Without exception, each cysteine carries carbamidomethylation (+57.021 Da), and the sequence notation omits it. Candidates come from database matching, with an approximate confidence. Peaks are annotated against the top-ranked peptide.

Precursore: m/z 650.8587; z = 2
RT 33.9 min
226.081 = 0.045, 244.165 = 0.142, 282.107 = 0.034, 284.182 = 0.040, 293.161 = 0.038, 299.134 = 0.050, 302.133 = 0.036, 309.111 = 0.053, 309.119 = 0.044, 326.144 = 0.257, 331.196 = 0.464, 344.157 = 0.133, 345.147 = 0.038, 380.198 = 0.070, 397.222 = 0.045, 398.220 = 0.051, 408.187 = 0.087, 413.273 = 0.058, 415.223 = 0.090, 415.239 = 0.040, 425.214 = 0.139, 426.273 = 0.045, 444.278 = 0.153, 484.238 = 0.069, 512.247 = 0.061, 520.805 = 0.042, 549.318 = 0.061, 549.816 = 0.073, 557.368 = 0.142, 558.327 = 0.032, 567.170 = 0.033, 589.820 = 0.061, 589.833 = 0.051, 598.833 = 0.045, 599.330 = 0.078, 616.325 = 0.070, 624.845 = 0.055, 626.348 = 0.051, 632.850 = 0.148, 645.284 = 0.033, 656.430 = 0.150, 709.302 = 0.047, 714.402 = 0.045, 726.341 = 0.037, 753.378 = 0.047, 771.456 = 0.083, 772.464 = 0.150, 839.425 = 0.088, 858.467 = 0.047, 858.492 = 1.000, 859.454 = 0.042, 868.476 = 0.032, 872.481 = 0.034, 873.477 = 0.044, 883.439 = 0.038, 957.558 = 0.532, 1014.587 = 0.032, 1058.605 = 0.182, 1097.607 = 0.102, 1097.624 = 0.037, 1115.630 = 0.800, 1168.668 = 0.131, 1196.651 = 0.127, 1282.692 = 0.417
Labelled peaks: 244.165 is y2 +PK; 331.196 is y3 +S; 444.278 is y4 +L; 557.368 is y5 +L; 656.430 is y6 +V; 771.456 is y7 +D; 858.492 is y8 +S; 957.558 is y9 +V; 1058.605 is y10 +T; 1115.630 is y11 +G; 558.327 is y11 2+; 344.157 is b4; 645.284 is b7 +VSD; 426.273 is y4-H2O; 520.805 is y10-H2O 2+; 1097.624 is y11-H2O; 549.318 is y11-H2O 2+; 549.816 is y11-NH3 2+; 1168.668 is y12-H2O; 226.081 is b3-NH3; 326.144 is b4-H2O; 425.214 is b5-H2O; 512.247 is b6-H2O; 726.341 is b8-H2O; 839.425 is b9-H2O; 302.133 is int VSD; 413.273 is int VLLS
Call: NAGTVSDVLLSPK (confident, 99%)
Modifications: none
Chemical formula: C56H97N15O20
Monoisotopic mass: 1299.7034 Da
Matched intensity: 66%
Cleavages seen: 10 of 12

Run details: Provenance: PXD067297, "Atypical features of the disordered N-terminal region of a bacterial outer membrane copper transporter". Sample from Caulobacter vibrioides NA1000. Sample details: strain: NA1000; medium: PYE. Proteolysis: trypsin. Spectra from timsTOF Pro.